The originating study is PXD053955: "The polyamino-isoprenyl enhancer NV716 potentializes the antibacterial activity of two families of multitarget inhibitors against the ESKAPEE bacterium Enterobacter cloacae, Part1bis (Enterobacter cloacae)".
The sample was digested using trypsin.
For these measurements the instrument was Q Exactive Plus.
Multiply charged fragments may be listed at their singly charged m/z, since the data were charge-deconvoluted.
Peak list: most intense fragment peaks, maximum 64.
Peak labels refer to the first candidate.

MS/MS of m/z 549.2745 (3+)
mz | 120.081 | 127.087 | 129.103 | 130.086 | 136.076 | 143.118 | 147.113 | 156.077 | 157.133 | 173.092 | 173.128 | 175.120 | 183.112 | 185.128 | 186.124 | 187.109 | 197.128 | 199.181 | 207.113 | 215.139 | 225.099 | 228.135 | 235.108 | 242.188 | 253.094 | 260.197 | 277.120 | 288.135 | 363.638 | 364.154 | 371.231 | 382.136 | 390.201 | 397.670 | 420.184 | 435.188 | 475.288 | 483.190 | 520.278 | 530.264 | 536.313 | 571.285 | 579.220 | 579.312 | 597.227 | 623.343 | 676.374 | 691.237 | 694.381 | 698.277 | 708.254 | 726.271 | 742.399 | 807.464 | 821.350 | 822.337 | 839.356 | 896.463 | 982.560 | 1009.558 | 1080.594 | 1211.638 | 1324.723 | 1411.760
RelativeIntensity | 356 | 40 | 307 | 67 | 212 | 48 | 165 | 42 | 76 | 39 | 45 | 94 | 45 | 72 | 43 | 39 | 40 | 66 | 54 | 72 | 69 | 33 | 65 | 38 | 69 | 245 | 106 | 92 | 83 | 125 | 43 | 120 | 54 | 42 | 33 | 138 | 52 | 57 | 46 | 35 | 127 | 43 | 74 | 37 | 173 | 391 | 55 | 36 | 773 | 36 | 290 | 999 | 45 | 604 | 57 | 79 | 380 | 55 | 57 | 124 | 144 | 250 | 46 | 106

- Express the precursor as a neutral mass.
  By the relation M = (m/z − 1.00728) × 3, M is 1644.802 Da.

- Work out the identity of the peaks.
  - b6, 726.271
- y6, 694.381
- y7, 807.464
- y5, 623.343
- b7, 839.356
- immonium F, 120.081
- y1-H2O, 129.103
- b6-H2O, 708.254
- y2, 260.197
- b5, 597.227
- y1, 147.113
- internal ASFE, 435.188
- y4, 536.313
- internal SFE, 364.154
- b3, 382.136
- internal FE, 277.120
- b6²⁺, 363.638
- b7-NH3, 822.337
- internal LA-CO, 157.133
- b5-H2O, 579.220
- internal LA, 185.128
- a2, 225.099
- b2, 253.094
- y1-NH3, 130.086
- internal SF, 235.108
- b4, 483.190
- b7-H2O, 821.350
- y6-H2O, 676.374
- internal FEL, 390.201
- internal SF-CO, 207.113
- y3-H2O, 371.231
- y2-H2O, 242.188
- a6, 698.277
- b7²⁺, 420.184

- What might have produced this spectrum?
  N[Deamidated]HETNELLASFELK
Conf.: almost certain